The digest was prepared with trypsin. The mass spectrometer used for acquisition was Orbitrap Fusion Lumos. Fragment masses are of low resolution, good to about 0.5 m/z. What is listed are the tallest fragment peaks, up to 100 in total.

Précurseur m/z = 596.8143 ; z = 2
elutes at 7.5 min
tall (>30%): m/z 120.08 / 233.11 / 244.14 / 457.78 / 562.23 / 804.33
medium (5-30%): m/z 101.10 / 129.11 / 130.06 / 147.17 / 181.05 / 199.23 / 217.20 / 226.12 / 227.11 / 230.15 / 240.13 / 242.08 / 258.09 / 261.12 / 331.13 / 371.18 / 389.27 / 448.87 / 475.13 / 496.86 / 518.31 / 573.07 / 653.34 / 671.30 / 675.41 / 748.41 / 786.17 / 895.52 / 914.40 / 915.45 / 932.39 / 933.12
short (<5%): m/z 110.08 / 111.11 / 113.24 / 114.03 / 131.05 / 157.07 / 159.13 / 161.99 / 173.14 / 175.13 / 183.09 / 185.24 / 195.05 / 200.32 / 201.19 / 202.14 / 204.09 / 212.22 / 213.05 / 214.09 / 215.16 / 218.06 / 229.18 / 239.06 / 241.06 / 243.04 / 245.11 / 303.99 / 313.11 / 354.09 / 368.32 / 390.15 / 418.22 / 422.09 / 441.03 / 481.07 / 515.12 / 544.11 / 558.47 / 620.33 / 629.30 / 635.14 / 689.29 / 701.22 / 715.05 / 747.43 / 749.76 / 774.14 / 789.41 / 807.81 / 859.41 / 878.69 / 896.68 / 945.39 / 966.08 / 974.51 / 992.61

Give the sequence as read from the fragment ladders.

The precursor ion at m/z 596.8143 carries charge 2+, so its neutral mass is 1191.614 Da.

From the C-terminus, the y series, with water plus one proton (19.018) as its origin:
y1 147.17: +128.15 = K/Q
y2 244.14: +96.97 = P
y3 331.13: +86.99 = S
y4 418.22: +87.09 = S
y5 475.13: +56.91 = G
y6 562.23: +87.10 = S
y7 675.41: +113.18 = L/I
y8 804.33: +128.92 = E
y9 932.39: +128.06 = K/Q
The whole peptide (MH+) lies 260.23 above the last y ion, matching tentatively E + M, or F + L/I, or L/I + M(+15.99), or P + Y, order unknown

The b-ion series, read from the N-terminus, with a start of 1.007 (one proton):
b2 261.12: +260.11 = tentatively E + M, or F + L/I, or L/I + M(+15.99), or P + Y, order unknown
b3 389.27: +128.15 = K/Q
b4 518.31: +129.04 = E

Sequence with mass gaps: (260.11 Da)(K/Q)ELSGSSP(K/Q). Leu and Ile weigh the same, so both are written L.

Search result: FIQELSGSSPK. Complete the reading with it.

FI accounts for the 260.11 gap (calc. 260.152).
Total: 1191.614 Da calculated, 1191.614 Da from the precursor.

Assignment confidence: 99%
Fragment annotation:
- 129.11: y1-18
- 130.06: y1-17
- 147.17: y1
- 226.12: y2-18
- 233.11: a2
- 244.14: y2
- 261.12: b2
- 313.11: y3-18
- 331.13: y3
- 371.18: b3-18
- 389.27: b3
- 390.15: b3 isotope
- 418.22: y4
- 457.78: y9-18(2+)
- 475.13: y5
- 518.31: b4
- 562.23: y6
- 675.41: y7
- 701.22: b6-17
- 804.33: y8
- 914.40: y9-18
- 915.45: y9-17
- 932.39: y9